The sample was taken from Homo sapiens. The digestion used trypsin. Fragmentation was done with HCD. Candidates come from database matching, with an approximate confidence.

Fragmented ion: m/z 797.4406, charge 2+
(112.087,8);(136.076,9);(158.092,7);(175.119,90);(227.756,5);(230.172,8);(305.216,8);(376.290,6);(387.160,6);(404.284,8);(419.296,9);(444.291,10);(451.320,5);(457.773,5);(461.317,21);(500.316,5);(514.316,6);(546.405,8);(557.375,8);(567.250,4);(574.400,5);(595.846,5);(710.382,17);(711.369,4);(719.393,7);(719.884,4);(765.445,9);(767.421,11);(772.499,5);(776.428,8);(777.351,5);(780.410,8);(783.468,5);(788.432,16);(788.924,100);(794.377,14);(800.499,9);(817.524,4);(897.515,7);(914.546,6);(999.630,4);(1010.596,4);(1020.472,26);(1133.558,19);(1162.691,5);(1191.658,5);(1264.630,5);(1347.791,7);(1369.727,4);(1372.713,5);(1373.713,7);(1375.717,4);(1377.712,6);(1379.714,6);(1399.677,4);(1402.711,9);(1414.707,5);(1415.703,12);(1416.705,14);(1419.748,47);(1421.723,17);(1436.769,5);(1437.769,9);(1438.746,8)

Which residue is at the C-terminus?
R, that is, arginine.

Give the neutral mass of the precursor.
By the relation M = (m/z − 1.00728) × 2, M is 1592.867 Da.

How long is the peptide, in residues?
Number of residues: 10.

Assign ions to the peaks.
| m/z | ion |
|---|---|
| 788.924 | prec-NH3^2+ |
| 175.119 | y1 |
| 1419.748 | b9 |
| 1020.472 | y8 |
| 461.317 | b1 |
| 1133.558 | y9 |
| 710.382 | b9^2+ |
| 788.432 | prec-H2O^2+ |
| 794.377 | y6 |
| 800.499 | b4 |
| 1402.711 | b9-NH3 |
| 136.076 | imm(Y) |
| 112.087 | imm(R-NH3) |
| 305.216 | whole tag |
| 557.375 | b2-NH3 |
| 546.405 | a2 |
| 897.515 | b5-NH3 |
| 158.092 | y1-NH3 |
| 914.546 | b5 |
| 387.160 | y3-NH3 |
| 514.316 | b6^2+ |
| 457.773 | b5^2+ |
| 783.468 | b4-NH3 |
| 595.846 | b7^2+ |
| 772.499 | a4 |
| 574.400 | b2 |
| 777.351 | y6-NH3 |
| 567.250 | y4 |
| 1010.596 | b6-NH3 |

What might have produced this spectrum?
[TMTpro]-RLPENLYNDR - 99%

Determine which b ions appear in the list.
b1, b2, b4, b5, b6, b7 and b9.

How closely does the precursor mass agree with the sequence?
m/z (calc) = 797.4370; error = +4.5 ppm.

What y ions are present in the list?
y1, y4, y6, y8 and y9.